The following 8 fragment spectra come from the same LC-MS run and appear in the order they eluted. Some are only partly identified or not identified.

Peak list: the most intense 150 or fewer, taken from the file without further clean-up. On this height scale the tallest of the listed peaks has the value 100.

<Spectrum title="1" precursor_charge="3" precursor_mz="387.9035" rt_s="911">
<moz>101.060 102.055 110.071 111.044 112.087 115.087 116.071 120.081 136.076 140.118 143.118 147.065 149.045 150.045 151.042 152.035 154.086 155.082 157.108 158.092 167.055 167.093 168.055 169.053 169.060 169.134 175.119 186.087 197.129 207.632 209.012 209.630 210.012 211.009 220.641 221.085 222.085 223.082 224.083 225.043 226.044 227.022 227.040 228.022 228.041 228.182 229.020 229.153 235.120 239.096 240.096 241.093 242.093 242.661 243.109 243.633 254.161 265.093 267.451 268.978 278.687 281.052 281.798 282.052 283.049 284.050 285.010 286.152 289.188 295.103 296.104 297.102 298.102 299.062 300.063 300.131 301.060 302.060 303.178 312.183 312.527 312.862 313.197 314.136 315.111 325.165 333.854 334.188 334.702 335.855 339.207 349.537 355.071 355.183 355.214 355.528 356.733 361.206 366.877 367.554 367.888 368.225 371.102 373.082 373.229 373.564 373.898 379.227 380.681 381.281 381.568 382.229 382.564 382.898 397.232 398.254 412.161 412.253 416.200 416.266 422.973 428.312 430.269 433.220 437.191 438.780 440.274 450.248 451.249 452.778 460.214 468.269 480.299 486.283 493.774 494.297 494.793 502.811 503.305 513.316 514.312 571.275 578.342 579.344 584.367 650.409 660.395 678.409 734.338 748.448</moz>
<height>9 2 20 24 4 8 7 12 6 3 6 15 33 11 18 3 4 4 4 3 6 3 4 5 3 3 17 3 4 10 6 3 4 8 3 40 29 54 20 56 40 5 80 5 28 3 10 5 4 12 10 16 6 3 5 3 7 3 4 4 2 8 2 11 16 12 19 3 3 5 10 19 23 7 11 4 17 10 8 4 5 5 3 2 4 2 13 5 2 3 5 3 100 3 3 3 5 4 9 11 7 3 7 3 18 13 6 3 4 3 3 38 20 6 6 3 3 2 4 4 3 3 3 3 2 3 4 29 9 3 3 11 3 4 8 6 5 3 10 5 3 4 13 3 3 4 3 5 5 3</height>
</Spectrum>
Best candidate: TRRAVKFQR (0.90)
Modifications: none | Error: -0.3 ppm | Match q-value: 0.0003 | Neutral mass: 1160.689 Da | Stretches of unproven order: T1-R2
Marked peaks: {"175.12": "y1", "303.18": "y2", "450.25": "y3", "578.34": "y4", "339.21": "y5^2", "748.45": "y6", "452.78": "y7^2", "207.63": "b3^2", "584.37": "b5", "356.73": "b6^2", "430.27": "b7^2", "494.30": "b8^2", "157.11": "y1-H2O", "158.09": "y1-NH3", "286.15": "y2-NH3", "433.22": "y3-NH3", "397.23": "b3-NH3", "468.27": "b4-NH3", "382.23": "precursor-NH3^3", "112.09": "imm R-NH3", "120.08": "imm F", "382.56": "precursor-NH3^3 M+1", "382.90": "precursor-NH3^3 M+2", "451.25": "y3 M+1", "579.34": "y4 M+1"}

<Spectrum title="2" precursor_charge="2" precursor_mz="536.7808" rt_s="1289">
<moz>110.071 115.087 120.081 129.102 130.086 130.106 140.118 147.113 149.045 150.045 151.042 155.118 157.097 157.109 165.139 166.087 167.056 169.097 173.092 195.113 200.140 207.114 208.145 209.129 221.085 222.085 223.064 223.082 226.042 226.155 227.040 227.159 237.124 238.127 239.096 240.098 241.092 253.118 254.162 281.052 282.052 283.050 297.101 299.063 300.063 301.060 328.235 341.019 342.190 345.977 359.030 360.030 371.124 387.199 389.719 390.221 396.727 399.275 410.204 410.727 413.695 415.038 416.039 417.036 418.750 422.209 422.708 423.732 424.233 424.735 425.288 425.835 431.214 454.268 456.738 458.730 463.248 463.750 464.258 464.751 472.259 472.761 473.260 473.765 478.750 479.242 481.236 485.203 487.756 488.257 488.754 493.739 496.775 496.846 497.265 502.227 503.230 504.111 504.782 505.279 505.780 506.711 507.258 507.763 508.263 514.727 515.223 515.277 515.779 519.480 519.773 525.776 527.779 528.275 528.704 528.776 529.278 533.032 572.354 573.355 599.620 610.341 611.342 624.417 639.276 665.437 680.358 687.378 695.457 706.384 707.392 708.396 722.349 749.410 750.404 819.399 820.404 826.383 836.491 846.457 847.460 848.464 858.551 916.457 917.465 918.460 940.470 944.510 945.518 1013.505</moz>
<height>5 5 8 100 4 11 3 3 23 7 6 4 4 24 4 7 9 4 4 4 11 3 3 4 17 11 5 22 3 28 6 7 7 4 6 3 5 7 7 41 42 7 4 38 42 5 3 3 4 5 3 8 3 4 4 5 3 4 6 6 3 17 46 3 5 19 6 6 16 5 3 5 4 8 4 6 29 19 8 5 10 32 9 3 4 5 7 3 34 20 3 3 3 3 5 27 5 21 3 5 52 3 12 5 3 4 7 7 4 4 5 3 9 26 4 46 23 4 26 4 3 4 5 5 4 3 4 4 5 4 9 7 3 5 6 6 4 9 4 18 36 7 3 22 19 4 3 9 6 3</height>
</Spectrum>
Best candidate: RPPPRSESF (0.80)
Neutral mass: 1071.547 Da
Marked peaks: {"166.09": "y1", "253.12": "y2", "722.35": "y6", "819.40": "y7", "410.20": "y7^2", "916.46": "y8", "458.73": "y8^2", "254.16": "b2", "410.73": "b7^2", "527.78": "precursor-H2O^2", "528.28": "precursor-NH3^2", "120.08": "imm F", "820.40": "y7 M+1", "917.47": "y8 M+1"}

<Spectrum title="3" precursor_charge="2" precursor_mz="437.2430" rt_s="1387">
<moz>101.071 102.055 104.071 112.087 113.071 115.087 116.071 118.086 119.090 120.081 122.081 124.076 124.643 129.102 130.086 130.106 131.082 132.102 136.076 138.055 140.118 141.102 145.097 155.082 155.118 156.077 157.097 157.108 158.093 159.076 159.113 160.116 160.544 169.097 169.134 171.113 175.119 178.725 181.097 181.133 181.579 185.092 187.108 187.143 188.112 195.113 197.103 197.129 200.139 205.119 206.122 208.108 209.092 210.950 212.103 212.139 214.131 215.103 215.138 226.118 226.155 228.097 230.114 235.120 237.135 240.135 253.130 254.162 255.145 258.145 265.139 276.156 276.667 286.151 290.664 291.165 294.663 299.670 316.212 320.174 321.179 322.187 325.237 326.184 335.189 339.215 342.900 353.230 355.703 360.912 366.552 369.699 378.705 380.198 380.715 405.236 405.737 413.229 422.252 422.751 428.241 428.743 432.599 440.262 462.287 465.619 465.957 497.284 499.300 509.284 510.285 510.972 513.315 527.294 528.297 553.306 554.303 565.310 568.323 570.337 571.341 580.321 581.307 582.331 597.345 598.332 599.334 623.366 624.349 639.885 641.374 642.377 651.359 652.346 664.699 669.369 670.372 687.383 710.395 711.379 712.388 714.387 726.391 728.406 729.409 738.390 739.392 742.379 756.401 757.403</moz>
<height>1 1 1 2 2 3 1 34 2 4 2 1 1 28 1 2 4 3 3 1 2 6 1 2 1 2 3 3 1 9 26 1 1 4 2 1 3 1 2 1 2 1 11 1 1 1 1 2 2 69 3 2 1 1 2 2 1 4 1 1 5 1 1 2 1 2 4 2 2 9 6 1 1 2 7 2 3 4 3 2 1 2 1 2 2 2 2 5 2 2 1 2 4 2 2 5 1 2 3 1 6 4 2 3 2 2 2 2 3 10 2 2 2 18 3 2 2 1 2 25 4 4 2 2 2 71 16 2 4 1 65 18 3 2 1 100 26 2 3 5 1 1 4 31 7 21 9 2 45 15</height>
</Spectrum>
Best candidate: RPVSSAASV (0.99)
Modifications: none | Error: -0.2 ppm | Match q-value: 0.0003 | Neutral mass: 872.471 Da | Stretches of unproven order: R1-P2
Marked peaks: {"118.09": "y1", "205.12": "y2", "276.16": "y3", "254.16": "b2", "353.23": "b3", "440.26": "b4", "527.29": "b5", "598.33": "b6", "299.67": "b6^2", "669.37": "b7", "335.19": "b7^2", "756.40": "b8", "378.71": "b8^2", "187.11": "y2-H2O", "258.15": "y3-H2O", "237.14": "b2-NH3", "422.25": "b4-H2O", "509.28": "b5-H2O", "255.15": "b5-H2O^2", "580.32": "b6-H2O", "581.31": "b6-NH3", "290.66": "b6-H2O^2", "651.36": "b7-H2O", "652.35": "b7-NH3", "326.18": "b7-H2O^2", "738.39": "b8-H2O", "369.70": "b8-H2O^2", "325.24": "a3", "499.30": "a5", "570.34": "a6", "641.37": "a7", "728.41": "a8", "428.24": "precursor-H2O^2", "131.08": "int SA-CO", "159.08": "int SA", "169.13": "int PV-CO", "197.13": "int PV", "212.10": "int SAA-H2O", "230.11": "int SAA", "112.09": "imm R-NH3", "119.09": "y1 M+1", "188.11": "y2-H2O M+1", "206.12": "y2 M+1", "291.17": "b6-H2O^2 M+1", "428.74": "precursor-H2O^2 M+1", "510.29": "b5-H2O M+1", "528.30": "b5 M+1", "571.34": "a6 M+1", "599.33": "b6 M+1", "642.38": "a7 M+1", "670.37": "b7 M+1", "729.41": "a8 M+1", "739.39": "b8-H2O M+1", "757.40": "b8 M+1"}

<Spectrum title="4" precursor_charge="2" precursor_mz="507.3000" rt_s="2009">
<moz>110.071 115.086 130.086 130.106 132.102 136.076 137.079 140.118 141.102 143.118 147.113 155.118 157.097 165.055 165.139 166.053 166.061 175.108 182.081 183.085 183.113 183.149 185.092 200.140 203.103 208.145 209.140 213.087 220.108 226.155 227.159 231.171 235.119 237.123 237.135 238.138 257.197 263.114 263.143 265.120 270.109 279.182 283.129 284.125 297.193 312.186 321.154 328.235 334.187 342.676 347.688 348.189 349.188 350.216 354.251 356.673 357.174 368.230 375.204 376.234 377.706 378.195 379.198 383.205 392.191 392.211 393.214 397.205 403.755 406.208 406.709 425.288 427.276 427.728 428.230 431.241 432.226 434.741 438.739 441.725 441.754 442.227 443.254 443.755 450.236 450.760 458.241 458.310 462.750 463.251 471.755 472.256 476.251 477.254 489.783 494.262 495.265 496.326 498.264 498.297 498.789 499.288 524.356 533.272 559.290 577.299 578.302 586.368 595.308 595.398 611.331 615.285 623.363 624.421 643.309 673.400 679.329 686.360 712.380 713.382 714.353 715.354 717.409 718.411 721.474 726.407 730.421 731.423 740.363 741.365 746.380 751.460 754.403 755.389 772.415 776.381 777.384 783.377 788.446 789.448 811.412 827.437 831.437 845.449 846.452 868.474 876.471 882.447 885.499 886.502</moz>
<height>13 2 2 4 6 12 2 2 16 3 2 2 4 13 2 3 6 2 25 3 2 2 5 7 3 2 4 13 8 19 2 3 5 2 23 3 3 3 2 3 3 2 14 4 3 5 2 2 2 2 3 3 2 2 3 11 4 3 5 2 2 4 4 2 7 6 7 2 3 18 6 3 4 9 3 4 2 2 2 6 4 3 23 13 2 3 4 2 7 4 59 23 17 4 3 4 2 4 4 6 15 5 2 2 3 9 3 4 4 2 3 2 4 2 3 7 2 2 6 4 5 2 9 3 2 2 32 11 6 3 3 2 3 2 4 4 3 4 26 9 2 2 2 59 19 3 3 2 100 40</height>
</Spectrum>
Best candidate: KPAGRIQML (0.95)
Modifications: none | Error: +0.3 ppm | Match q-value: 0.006 | Neutral mass: 1012.585 Da | Stretches of unproven order: G4-Q7
Marked peaks: {"132.10": "y1", "263.14": "y2", "717.41": "y6", "788.45": "y7", "885.50": "y8", "443.25": "y8^2", "226.16": "b2", "297.19": "b3", "751.46": "b7", "376.23": "b7^2", "441.75": "b8^2", "868.47": "y8-NH3", "434.74": "y8-NH3^2", "208.15": "b2-H2O", "279.18": "b3-H2O", "498.30": "precursor-H2O^2", "498.79": "precursor-NH3^2", "623.36": "int PAGRIQ", "227.16": "b2 M+1", "443.76": "y8^2 M+1", "499.29": "precursor-NH3^2 M+1", "718.41": "y6 M+1", "789.45": "y7 M+1", "886.50": "y8 M+1"}
Apparently also in the isolation window: APDGSQRAVL (2+), giving y2 231.17, b3 284.13, y4 458.31, y5 586.37, y6 673.40, y7 730.42, b8 783.38, y8 845.45, b9 882.45

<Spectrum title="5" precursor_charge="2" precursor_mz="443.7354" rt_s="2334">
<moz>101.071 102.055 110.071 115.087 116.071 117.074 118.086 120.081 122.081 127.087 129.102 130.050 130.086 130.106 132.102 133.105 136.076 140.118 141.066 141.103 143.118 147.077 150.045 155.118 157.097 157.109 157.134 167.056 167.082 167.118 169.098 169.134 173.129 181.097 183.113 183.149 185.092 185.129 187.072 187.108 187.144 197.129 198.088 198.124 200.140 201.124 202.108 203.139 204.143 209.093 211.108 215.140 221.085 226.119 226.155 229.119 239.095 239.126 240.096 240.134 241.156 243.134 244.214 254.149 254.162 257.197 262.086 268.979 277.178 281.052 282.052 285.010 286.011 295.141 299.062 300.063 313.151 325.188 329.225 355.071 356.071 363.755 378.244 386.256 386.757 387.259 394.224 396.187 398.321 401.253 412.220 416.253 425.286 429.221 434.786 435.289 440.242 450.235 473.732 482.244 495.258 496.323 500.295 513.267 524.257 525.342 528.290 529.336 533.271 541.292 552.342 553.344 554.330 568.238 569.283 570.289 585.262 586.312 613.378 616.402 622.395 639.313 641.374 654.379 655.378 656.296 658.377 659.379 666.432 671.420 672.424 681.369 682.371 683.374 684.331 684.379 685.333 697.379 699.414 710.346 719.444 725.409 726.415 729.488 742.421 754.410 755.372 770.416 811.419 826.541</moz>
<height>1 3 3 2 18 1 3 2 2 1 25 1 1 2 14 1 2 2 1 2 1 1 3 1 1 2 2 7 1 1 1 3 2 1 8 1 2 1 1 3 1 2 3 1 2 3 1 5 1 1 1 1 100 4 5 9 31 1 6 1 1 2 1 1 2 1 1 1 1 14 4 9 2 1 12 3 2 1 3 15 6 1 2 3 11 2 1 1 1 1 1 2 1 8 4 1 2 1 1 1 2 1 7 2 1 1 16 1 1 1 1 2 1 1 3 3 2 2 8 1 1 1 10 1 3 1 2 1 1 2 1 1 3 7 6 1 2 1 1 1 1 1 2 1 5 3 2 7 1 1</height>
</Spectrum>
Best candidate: VPQSTGNAL (0.90)
Modifications: none | Error: +0.7 ppm | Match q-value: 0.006 | Neutral mass: 885.456 Da | Stretches of unproven order: V1-P2, G6-N7
Marked peaks: {"132.10": "y1", "203.14": "y2", "197.13": "b2", "325.19": "b3", "412.22": "b4", "513.27": "b5", "684.33": "b7", "755.37": "b8", "185.13": "y2-H2O", "495.26": "b5-H2O", "169.13": "a2", "101.07": "imm Q", "133.11": "y1 M+1", "204.14": "y2 M+1", "685.33": "b7 M+1"}

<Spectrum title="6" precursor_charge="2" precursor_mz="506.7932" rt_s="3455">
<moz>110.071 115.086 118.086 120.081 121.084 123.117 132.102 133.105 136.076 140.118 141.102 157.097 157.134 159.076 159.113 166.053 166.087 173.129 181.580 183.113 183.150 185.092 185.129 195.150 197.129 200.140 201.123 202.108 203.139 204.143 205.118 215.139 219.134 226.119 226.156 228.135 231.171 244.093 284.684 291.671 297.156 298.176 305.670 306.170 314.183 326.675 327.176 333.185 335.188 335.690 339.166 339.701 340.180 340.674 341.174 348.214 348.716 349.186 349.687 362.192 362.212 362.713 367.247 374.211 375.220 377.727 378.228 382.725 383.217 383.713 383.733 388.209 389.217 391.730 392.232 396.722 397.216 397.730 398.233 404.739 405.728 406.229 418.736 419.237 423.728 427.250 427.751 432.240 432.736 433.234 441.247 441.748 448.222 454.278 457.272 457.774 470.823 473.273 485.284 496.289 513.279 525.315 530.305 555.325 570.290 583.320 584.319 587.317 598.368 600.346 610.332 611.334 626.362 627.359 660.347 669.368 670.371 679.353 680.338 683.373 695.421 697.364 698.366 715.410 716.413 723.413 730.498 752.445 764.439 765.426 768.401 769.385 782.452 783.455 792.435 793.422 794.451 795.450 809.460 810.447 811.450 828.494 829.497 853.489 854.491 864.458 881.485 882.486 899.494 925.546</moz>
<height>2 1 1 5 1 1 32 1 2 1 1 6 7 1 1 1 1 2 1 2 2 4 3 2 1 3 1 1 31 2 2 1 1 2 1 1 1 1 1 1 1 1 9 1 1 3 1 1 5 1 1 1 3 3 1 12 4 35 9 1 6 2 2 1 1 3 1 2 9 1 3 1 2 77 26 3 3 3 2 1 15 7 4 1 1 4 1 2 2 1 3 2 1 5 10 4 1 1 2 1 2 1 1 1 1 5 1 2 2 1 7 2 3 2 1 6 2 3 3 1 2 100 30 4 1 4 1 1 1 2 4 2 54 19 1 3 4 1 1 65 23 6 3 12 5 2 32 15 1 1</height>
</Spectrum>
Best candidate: SPLRENIAL (0.99)
Modifications: none | Error: +0.5 ppm | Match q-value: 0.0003 | Neutral mass: 1011.572 Da | Stretches of unproven order: none
Marked peaks: {"132.10": "y1", "203.14": "y2", "715.41": "y6", "828.49": "y7", "925.55": "y8", "185.09": "b2", "298.18": "b3", "454.28": "b4", "583.32": "b5", "697.36": "b6", "349.19": "b6^2", "810.45": "b7", "405.73": "b7^2", "881.49": "b8", "441.25": "b8^2", "185.13": "y2-H2O", "679.35": "b6-H2O", "680.34": "b6-NH3", "340.18": "b6-H2O^2", "340.67": "b6-NH3^2", "792.44": "b7-H2O", "793.42": "b7-NH3", "396.72": "b7-H2O^2", "397.22": "b7-NH3^2", "864.46": "b8-NH3", "432.24": "b8-H2O^2", "432.74": "b8-NH3^2", "157.10": "a2", "555.33": "a5", "669.37": "a6", "782.45": "a7", "853.49": "a8", "200.14": "int NI-CO", "228.14": "int NI", "244.09": "int EN", "367.25": "int PLR", "496.29": "int PLRE", "513.28": "int LREN", "610.33": "int PLREN", "723.41": "int PLRENI", "133.11": "y1 M+1", "204.14": "y2 M+1", "341.17": "b6-NH3^2 M+1", "349.69": "b6^2 M+1", "406.23": "b7^2 M+1", "433.23": "b8-NH3^2 M+1", "441.75": "b8^2 M+1", "584.32": "b5 M+1", "611.33": "int PLREN M+1", "670.37": "a6 M+1", "698.37": "b6 M+1", "716.41": "y6 M+1", "783.46": "a7 M+1", "811.45": "b7 M+1", "829.50": "y7 M+1", "854.49": "a8 M+1", "882.49": "b8 M+1"}

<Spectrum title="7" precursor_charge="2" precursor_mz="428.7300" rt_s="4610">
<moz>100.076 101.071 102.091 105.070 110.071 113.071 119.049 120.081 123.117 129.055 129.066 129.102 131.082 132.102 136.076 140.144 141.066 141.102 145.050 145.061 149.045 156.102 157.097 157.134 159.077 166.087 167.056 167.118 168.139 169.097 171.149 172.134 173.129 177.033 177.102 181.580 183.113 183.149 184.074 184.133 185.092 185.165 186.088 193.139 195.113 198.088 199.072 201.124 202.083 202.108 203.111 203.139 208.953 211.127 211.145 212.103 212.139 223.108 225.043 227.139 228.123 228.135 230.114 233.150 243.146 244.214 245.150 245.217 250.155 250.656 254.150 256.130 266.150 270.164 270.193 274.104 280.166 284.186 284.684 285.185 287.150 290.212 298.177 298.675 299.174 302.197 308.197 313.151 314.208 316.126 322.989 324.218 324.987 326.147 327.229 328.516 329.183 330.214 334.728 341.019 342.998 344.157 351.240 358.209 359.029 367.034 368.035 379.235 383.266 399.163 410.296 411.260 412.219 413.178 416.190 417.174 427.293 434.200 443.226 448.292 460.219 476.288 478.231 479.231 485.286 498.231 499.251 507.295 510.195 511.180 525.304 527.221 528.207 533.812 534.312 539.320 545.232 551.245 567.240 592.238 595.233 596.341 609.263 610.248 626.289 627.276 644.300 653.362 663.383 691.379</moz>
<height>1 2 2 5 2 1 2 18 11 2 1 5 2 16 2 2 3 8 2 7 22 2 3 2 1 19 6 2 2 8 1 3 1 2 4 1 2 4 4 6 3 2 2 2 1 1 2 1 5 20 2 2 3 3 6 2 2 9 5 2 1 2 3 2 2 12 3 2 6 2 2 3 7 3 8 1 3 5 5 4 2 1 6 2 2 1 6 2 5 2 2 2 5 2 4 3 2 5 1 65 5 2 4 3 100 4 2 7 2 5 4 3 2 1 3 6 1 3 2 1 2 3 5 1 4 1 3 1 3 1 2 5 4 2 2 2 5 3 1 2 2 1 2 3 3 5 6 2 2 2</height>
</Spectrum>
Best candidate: APPLPASGF (0.90)
Modifications: none | Error: -4.2 ppm | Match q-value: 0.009 | Neutral mass: 855.445 Da | Stretches of unproven order: A1-P2, A6-S7
Marked peaks: {"166.09": "y1", "223.11": "y2", "478.23": "y5", "169.10": "b2", "266.15": "b3", "379.24": "b4", "476.29": "b5", "691.38": "b8", "460.22": "y5-H2O", "141.10": "a2", "351.24": "a4", "448.29": "a5", "663.38": "a8", "120.08": "imm F", "479.23": "y5 M+1"}

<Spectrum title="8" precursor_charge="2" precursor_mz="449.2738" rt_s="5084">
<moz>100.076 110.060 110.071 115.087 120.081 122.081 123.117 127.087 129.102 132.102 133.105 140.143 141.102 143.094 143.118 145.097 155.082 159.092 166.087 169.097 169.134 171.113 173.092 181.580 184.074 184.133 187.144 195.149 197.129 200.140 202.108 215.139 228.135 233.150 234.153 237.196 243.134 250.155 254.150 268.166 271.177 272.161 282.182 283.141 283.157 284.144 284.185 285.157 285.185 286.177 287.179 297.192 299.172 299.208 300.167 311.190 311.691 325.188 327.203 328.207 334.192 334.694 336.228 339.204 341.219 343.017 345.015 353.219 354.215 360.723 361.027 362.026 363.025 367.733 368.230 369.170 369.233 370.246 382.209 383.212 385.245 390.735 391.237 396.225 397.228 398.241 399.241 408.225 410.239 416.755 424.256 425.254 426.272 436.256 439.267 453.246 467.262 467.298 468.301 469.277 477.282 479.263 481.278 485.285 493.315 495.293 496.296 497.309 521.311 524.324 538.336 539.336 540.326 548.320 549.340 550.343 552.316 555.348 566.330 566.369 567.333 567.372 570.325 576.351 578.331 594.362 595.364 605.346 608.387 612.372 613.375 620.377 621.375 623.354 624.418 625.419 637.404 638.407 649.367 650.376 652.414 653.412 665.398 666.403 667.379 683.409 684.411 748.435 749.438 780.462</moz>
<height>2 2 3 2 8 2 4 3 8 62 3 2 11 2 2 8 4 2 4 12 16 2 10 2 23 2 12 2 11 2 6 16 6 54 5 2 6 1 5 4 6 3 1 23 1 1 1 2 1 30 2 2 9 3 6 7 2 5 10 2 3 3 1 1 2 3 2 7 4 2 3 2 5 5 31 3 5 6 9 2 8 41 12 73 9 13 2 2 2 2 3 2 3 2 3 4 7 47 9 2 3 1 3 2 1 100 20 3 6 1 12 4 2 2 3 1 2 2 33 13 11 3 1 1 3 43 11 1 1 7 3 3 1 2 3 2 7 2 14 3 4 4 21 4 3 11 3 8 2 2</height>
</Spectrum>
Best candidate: VPAGGLVATL (0.99)
Modifications: none | Error: -0.1 ppm | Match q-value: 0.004 | Neutral mass: 896.533 Da | Stretches of unproven order: V1-P2
Marked peaks: {"132.10": "y1", "233.15": "y2", "197.13": "b2", "268.17": "b3", "325.19": "b4", "382.21": "b5", "495.29": "b6", "594.36": "b7", "665.40": "b8", "215.14": "y2-H2O", "286.18": "y3-H2O", "385.25": "y4-H2O", "555.35": "y6-H2O", "612.37": "y7-H2O", "683.41": "y8-H2O", "780.46": "y9-H2O", "250.16": "b3-H2O", "477.28": "b6-H2O", "576.35": "b7-H2O", "748.44": "b9-H2O", "169.13": "a2", "297.19": "a4", "354.22": "a5", "467.30": "a6", "566.37": "a7", "637.40": "a8", "141.10": "int PA-CO", "143.12": "int GL-CO", "145.10": "int AT-CO", "155.08": "int AT-H2O", "169.10": "int PA", "171.11": "int GL", "173.09": "int AT", "228.14": "int GGL", "254.15": "int VAT-H2O", "272.16": "int VAT", "283.14": "int PAGG", "299.17": "int AGGL", "327.20": "int GGLV", "341.22": "int GLVA", "396.23": "int PAGGL", "133.11": "y1 M+1", "234.15": "y2 M+1", "284.14": "int PAGG M+1", "287.18": "y3-H2O M+1", "328.21": "int GGLV M+1", "383.21": "b5 M+1", "397.23": "int PAGGL M+1", "468.30": "a6 M+1", "496.30": "b6 M+1", "567.37": "a7 M+1", "595.36": "b7 M+1", "613.38": "y7-H2O M+1", "638.41": "a8 M+1", "666.40": "b8 M+1", "684.41": "y8-H2O M+1", "749.44": "b9-H2O M+1"}

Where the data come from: The origin of the sample is Homo sapiens. The study asks whether HLA class I presents immunogenic cryptic peptides from noncoding genomic regions in ovarian cancer. HLA-I immunopeptidomics combined with RNA sequencing was applied to five metastatic ovarian tumors, and prioritized cryptic peptides were tested for stimulation of autologous CD8+ T cells. Conditions of this sample: clinical group: metastatic ovarian cancer; extract: HLA class I immunopeptidome. The analysis was done without digesting the sample with a protease. How were the spectra acquired? On Orbitrap Eclipse, using HCD.